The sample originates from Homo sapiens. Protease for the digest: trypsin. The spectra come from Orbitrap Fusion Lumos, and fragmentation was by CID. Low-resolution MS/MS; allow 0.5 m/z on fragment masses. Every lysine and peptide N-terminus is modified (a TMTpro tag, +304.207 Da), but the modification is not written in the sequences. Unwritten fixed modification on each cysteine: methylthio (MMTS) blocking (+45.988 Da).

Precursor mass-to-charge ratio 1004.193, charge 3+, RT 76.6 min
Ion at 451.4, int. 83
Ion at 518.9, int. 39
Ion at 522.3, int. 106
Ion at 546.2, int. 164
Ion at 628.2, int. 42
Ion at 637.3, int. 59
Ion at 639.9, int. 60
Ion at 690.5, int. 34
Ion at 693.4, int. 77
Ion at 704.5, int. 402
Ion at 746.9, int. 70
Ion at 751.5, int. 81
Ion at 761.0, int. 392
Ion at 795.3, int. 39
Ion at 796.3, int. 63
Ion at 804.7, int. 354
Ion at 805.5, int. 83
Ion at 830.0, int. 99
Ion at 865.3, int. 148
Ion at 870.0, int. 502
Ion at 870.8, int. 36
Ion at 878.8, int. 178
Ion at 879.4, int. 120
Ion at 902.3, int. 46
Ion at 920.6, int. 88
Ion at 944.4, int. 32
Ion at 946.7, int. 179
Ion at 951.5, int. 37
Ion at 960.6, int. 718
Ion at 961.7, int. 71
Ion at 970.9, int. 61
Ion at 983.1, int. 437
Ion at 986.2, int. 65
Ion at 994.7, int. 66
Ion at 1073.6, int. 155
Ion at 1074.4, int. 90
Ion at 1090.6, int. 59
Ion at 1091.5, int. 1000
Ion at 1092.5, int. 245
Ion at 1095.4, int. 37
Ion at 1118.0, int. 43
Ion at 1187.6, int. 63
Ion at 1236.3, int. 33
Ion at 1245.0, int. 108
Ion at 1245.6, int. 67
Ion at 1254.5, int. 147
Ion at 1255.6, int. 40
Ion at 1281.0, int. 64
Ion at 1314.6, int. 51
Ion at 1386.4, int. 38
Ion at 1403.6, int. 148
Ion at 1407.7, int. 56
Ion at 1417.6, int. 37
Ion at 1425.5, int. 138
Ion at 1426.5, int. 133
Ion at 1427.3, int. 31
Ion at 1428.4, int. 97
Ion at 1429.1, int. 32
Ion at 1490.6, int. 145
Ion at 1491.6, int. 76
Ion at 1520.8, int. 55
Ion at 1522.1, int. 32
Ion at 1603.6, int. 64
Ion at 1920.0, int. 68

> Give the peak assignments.
451.4  y(1)+ +K
522.3  y(2)+ +A
637.3  y(3)+ +D
751.5  y(4)+ +N
865.3  y(5)+ +N
1091.5  y(7)+ +PE
546.2  y(7)++
1254.5  y(8)+ +Y
1403.6  y(9)+ +C
1490.6  y(10)+ +S
1603.6  y(11)+ +I
518.9  b(4)++
639.9  b(6)++ +LE
1407.7  b(7)+ +E
704.5  b(7)++
1520.8  b(8)+ +I
761.0  b(8)++
804.7  b(9)++ +S
1920.0  b(11)+ +CY
960.6  b(11)++
1187.6  b(15)++
1245.0  b(16)++ +D
693.4  y(9)-H2O++
920.6  b(3)-NH3+
870.0  b(10)-H2O++
951.5  b(11)-H2O++
879.4  b(10)++ or y(17)+++
1073.6  b(13)++ or y(7)-H2O+
1092.5  y(7)+ iso1
1255.6  y(8)+ iso1
1491.6  y(10)+ iso1

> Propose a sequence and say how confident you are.
1. AKEVLEEISCYPENNDAK 99%

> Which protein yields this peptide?
Peripheral plasma membrane protein CASK (CASK, O14936), residues 409 to 426.

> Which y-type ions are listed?
y1, y2, y3, y4, y5, y7, y8, y9, y10 and y11.